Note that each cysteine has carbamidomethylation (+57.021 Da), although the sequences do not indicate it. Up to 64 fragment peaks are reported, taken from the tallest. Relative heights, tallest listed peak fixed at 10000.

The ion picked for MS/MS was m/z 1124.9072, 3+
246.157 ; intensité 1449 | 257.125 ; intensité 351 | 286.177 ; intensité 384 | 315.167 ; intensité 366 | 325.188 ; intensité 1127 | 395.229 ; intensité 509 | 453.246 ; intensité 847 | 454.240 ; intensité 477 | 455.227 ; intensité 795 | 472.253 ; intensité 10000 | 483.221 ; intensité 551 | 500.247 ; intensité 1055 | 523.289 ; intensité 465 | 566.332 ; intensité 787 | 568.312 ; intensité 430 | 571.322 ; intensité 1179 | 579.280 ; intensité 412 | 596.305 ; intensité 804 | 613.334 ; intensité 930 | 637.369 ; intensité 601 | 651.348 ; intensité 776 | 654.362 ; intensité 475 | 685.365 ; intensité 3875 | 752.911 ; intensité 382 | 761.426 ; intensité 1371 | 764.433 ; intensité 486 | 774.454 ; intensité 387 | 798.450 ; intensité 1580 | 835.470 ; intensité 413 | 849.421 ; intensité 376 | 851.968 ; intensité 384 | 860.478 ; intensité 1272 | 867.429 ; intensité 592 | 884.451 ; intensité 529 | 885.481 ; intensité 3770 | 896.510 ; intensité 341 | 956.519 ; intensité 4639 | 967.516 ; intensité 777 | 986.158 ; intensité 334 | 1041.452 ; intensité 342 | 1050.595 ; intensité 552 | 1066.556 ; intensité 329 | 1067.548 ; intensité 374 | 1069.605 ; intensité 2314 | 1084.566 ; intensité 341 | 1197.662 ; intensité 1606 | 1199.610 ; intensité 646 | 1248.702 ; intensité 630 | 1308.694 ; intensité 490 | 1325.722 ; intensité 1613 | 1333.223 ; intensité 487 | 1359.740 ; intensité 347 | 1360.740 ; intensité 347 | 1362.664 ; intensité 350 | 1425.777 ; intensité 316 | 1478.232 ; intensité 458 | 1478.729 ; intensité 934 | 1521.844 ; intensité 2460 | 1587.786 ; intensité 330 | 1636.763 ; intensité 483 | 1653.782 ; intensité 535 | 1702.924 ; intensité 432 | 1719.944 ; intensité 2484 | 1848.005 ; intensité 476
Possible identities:
- ANSNLLN(deam)GVTVDYYGAPTPVQQLASINVPEAR [95%]
PTMs: deamidation on N7
Chemical formula: C148H234N40O50
Matched intensity: 85%
Interpreted peaks:
ion	m/z
y4	472.25
y9	956.52
y6	685.37
y8	885.48
y16	1719.94
y14	1521.84
y10	1069.61
y12	1325.72
y11	1197.66
y7	798.45
y2	246.16
y14^2+	761.43
y16^2+	860.48
y5	571.32
internal PVQ	325.19
b5	500.25
b6	613.33
internal PVQQ	453.25
b6-NH3	596.31
y4-NH3	455.23
internal PVQQL	566.33
internal PTPVQQ	651.35
internal PVQQLA	637.37
b9-NH3	867.43
b5-NH3	483.22
b16	1653.78
b9	884.45
internal PTPV	395.23
y12-NH3	1308.69
b16-NH3	1636.76
y4-H2O	454.24
y18	1848.01
y12-H2O^2+	654.36
internal PTPVQ	523.29
y16-NH3	1702.92
y16-NH3^2+	851.97
y14-NH3^2+	752.91
b11-NH3	1067.55
internal SNL	315.17
internal QQ	257.13
b13	1362.66
b11	1084.57
b11-H2O	1066.56

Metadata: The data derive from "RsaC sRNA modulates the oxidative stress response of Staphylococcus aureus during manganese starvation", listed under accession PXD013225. Sample organism: Staphylococcus aureus. Experimental condition: material: cytoplasmic proteins; method: label-free nanoLC-MS/MS. The peptides come from proteins digested with trypsin.